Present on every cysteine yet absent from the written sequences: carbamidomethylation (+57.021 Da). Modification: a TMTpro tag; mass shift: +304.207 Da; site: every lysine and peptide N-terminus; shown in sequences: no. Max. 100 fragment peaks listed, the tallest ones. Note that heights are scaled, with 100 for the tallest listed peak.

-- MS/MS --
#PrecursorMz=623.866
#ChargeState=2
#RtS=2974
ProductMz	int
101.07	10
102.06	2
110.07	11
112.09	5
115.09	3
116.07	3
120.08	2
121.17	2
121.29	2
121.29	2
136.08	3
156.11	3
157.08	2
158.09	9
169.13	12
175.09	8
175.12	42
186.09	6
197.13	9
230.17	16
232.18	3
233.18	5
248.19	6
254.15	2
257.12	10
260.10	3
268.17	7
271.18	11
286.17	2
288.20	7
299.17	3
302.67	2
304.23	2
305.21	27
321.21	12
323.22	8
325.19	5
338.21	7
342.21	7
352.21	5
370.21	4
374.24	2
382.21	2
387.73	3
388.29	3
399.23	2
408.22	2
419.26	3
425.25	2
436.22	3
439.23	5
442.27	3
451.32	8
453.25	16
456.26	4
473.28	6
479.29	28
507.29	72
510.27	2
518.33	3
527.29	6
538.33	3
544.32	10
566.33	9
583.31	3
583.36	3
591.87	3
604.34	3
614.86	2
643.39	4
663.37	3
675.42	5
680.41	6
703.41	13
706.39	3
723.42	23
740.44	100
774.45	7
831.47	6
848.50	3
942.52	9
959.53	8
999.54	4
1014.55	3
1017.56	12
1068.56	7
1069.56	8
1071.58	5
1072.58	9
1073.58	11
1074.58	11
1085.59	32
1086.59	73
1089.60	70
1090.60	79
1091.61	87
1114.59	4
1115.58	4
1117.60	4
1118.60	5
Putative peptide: W[+15.9949]PVAGQIR (highly likely)
Formula: C51[13C]7H92N14[15N]2O14
Calculated mass: 1245.7154 Da
Explained intensity: 42%
Cleavages seen: 7 of 7
Protein: DNA-dependent protein kinase catalytic subunit (PRKDC, P78527)
Organism: Homo sapiens
Precursor neutral mass: 1245.717 Da
Order not shown by the fragments: none
Labelled peaks: y1 at 175.12; y2 at 288.20; y4 at 473.28; y5 at 544.32; y6 at 643.39; y7 at 740.44; b1 at 507.29; b2 at 604.34; b3 at 703.41; b4 at 774.45; b5 at 831.47; b6 at 959.53; y1-NH3 at 158.09; y2-NH3 at 271.18; y3-NH3 at 399.23; y4-NH3 at 456.26; y5-NH3 at 527.29; y7-NH3 at 723.42; a1 at 479.29; a3 at 675.42; parent-H2O++ at 614.86; internal AGQ at 257.12; internal PVA at 268.17; internal GQI at 299.17; internal PVAG at 325.19; internal AGQI at 370.21; internal PVAGQ at 453.25; internal PVAGQI at 566.33; imm Q at 101.07; imm R-NH3 at 112.09; intact tag at 305.21

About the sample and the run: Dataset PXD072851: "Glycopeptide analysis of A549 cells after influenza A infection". Host proteins cross-linked to influenza A haemagglutinin were knocked down by siRNA in A549 cells, and the effect on the host proteome and on haemagglutinin glycosylation after infection was measured. Full proteome and glycopeptide-enriched samples were TMT-labelled, pooled and pre-fractionated before LC-MS/MS; these runs are full-proteome fractions of one TMT set. The sample: organism: Homo sapiens; influenza A virus; strain: A549; material: cells; fraction: F13. Enzymatic digestion was performed using trypsin. Precursor fragmentation: HCD.